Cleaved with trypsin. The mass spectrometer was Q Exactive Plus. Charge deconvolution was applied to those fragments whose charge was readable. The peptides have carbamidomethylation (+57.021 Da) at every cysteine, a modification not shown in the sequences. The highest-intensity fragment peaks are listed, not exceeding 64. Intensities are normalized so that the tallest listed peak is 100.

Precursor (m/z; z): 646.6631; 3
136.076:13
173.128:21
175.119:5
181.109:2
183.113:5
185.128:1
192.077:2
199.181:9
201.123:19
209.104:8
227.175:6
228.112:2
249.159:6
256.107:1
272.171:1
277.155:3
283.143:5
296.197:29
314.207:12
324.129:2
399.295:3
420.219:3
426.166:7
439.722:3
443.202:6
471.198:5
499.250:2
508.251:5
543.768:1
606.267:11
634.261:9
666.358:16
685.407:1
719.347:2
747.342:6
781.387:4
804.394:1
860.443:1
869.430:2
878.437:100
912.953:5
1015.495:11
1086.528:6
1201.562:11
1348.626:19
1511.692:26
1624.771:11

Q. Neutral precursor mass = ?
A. 1936.967 Da = 3 × (m/z − 1.00728).

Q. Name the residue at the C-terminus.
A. Arginine, i.e. R.

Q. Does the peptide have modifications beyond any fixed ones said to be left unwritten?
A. None.

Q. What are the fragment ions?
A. y8 = 878.437, b3-H2O = 296.197, y13 = 1511.692, a2 = 173.128, b2 = 201.123, y12 = 1348.626, y6 = 666.358, imm Y = 136.076, b3 = 314.207, y9 = 1015.495, y11 = 1201.562, y14 = 1624.771, internal-LL-CO = 199.181, internal-AH = 209.104, internal-YFD = 426.166, internal-LL = 227.175, internal-LY-CO = 249.159, y13-H2O++ = 747.342, y10 = 1086.528, y9++ = 508.251, internal-FDAH = 471.198, y16++ = 912.953, b2-H2O = 183.113, y1 = 175.119, y7 = 781.387, y4 = 420.219, internal-LY = 277.155, y8++ = 439.722, internal-AH-CO = 181.109, y15++ = 869.430, internal-DAH = 324.129, y9-H2O++ = 499.250, y10++ = 543.768

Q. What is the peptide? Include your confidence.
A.
#1 LSLLYFDAHPDFVSSAR (confidence 0.99)